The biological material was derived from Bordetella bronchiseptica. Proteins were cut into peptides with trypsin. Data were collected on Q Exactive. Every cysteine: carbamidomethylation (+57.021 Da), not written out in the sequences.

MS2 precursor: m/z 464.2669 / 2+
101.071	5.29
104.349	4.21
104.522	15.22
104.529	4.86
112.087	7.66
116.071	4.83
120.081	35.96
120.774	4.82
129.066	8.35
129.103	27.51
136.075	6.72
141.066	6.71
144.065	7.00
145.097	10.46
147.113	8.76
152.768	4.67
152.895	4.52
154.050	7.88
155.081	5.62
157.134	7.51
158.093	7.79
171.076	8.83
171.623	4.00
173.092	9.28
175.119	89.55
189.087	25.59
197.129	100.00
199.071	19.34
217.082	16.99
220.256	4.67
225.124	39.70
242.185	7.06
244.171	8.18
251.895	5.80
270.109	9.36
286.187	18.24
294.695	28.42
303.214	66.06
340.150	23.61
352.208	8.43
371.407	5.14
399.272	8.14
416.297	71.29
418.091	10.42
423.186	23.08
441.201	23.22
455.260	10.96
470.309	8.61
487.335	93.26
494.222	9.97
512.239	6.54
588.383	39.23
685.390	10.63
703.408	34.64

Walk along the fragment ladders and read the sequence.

Neutral precursor mass: 926.519 Da, from m/z 464.2669 at charge 2+.

Beginning at water plus a proton (19.018), read the y ions from the C-terminus:
y1 175.119: +156.101 = R
y2 303.214: +128.095 = K
y3 416.297: +113.083 = L/I
y4 487.335: +71.038 = A
y5 588.383: +101.048 = T
y6 703.408: +115.025 = D
Last y ion to whole peptide (MH+): 224.12 = a stretch of undetermined residues

From a start of one proton (1.007), the b ions read from the N-terminal end:
b? 225.124: +224.117 = a stretch of undetermined residues
b? 340.150: +115.026 = D
b? 441.201: +101.051 = T
b? 512.239: +71.038 = A
MH+ - H2O - last b ion: 397.28 = a stretch of undetermined residues

That gives [gap 224.117]DTALKR; these steps do not settle the rest. Read L as L or I.

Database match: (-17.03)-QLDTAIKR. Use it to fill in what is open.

(-17.03)-QL weighs 224.116, for the gap of 224.117.
The peptide's calculated mass is 926.519 Da.

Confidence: 99%
Labelled peaks:
- immonium Q, 101.07
- immonium R-NH3, 112.09
- internal TA-CO, 145.10
- internal TA-H2O, 155.08
- y1-NH3, 158.09
- internal TA, 173.09
- y1, 175.12
- internal DT-CO, 189.09
- a2, 197.13
- internal DT-H2O, 199.07
- internal DT, 217.08
- b2, 225.12
- internal IK, 242.19
- y4++, 244.17
- y2-NH3, 286.19
- y5++, 294.70
- y2, 303.21
- b3, 340.15
- y6++, 352.21
- y3-NH3, 399.27
- y3, 416.30
- b4-H2O, 423.19
- b4, 441.20
- precursor-H2O++, 455.26
- y4-NH3, 470.31
- y4, 487.34
- b5-H2O, 494.22
- b5, 512.24
- y5, 588.38
- y6, 703.41